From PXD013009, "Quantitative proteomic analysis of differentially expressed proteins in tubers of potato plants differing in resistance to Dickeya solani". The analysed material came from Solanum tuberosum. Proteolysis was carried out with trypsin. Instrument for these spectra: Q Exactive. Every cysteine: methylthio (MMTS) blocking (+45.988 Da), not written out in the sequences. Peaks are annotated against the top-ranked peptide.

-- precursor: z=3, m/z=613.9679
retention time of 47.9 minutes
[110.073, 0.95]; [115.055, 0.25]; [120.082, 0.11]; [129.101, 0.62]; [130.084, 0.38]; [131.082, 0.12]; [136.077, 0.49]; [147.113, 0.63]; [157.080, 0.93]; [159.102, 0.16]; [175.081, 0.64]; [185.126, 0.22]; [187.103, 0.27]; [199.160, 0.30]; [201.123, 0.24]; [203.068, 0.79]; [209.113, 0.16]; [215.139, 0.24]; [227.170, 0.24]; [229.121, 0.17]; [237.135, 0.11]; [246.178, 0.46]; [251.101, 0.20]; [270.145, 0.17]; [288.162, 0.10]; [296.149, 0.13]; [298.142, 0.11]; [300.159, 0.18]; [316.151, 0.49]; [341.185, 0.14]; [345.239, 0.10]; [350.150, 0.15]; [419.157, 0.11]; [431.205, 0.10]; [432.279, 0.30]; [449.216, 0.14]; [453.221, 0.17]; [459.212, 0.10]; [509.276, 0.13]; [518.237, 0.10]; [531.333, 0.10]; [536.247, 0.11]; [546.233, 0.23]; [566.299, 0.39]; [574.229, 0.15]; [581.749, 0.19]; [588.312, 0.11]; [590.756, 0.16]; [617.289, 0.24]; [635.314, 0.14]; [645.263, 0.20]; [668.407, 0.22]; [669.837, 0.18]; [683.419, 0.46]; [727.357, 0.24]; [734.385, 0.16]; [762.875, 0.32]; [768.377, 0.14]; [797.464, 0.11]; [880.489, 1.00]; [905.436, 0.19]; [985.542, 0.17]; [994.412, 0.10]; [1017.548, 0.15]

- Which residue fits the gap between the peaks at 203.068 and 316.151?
  For a gap of 113.083, the match is leucine or isoleucine (L/I), with residue mass 113.084.

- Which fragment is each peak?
  - y1, 147.113
- y2, 246.178
- y4, 432.279
- y6, 668.407
- y8, 880.489
- y9, 1017.548
- y9^2+, 509.276
- y11^2+, 588.312
- y12^2+, 669.837
- y13^2+, 727.357
- y14^2+, 762.875
- b2, 203.068
- b3, 316.151
- y1-18, 129.101
- y1-17, 130.084
- b3-18, 298.142
- HV internal, 237.135
- YS internal, 251.101
- PDHV internal, 449.216
- PDHVS internal, 536.247
- PDHVSV internal, 635.314
- imm. H, 110.073
- imm. Y, 136.077

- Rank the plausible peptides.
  {"SDLADYSAHPDHVSVVK": "99%"}